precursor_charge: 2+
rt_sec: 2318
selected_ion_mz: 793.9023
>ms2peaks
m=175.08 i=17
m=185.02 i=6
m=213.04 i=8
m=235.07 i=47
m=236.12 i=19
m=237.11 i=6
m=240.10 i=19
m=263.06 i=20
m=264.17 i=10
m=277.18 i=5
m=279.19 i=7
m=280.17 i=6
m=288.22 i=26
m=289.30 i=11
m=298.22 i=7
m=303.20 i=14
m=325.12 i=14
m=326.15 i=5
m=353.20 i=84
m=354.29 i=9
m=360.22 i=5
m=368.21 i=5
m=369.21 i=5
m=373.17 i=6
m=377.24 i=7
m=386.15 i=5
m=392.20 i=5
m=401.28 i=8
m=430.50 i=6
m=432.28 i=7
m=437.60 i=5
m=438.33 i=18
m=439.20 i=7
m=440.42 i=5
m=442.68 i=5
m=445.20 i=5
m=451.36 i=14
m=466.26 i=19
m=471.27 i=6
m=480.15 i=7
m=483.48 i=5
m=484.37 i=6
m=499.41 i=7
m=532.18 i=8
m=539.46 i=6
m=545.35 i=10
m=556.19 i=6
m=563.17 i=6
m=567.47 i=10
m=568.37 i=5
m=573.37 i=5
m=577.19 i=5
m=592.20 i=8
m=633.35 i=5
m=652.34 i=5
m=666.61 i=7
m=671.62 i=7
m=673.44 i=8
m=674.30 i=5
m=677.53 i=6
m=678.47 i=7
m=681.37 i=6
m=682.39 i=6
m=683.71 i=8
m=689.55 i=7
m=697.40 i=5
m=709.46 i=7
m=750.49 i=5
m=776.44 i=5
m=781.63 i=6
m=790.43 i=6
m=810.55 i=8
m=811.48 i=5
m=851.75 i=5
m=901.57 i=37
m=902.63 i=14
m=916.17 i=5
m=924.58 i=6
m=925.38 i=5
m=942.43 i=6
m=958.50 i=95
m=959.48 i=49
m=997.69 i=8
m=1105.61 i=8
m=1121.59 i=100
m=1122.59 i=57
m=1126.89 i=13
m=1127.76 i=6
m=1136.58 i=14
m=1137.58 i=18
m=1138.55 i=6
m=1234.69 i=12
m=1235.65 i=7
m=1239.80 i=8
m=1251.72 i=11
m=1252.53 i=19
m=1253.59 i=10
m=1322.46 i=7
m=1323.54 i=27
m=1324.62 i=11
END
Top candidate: [-17.0265]-QQLIYGPMQIEQR
Probability: 99%
Competing matches: none found
Mods: cyclisation to pyroglutamate on the N-terminus | Formula: C70H111N19O21S | Calculated mass: 1585.7923 Da | Intensity explained: 49%
Matched peaks:
175.08 → y1
240.10 → b2
303.20 → y2
325.12 → a3
353.20 → b3
354.29 → b3 13C
432.28 → y3
438.33 → a4
451.36 → y7²⁺
466.26 → b4
545.35 → y4
673.44 → y5
901.57 → y7
902.63 → y7 13C
958.50 → y8
959.48 → y8 13C
1121.59 → y9
1122.59 → y9 13C
1137.58 → b10-H2O
1234.69 → y10
1235.65 → y10 13C

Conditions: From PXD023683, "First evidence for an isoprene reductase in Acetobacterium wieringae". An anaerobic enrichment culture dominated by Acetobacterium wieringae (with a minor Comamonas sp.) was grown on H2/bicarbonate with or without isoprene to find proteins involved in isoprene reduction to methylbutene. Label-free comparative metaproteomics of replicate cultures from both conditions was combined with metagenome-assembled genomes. Sample conditions: organism: enrichment culture (Acetobacterium wieringae and Comamonas sp.); material: cells; medium: H2/bicarbonate minimal medium; treatment: no isoprene; time: 10 days. Peptides were generated by digestion with trypsin. The instrument in this experiment was Orbitrap Fusion Lumos; ions were fragmented by HCD. Fragment tolerance: 0.5 m/z.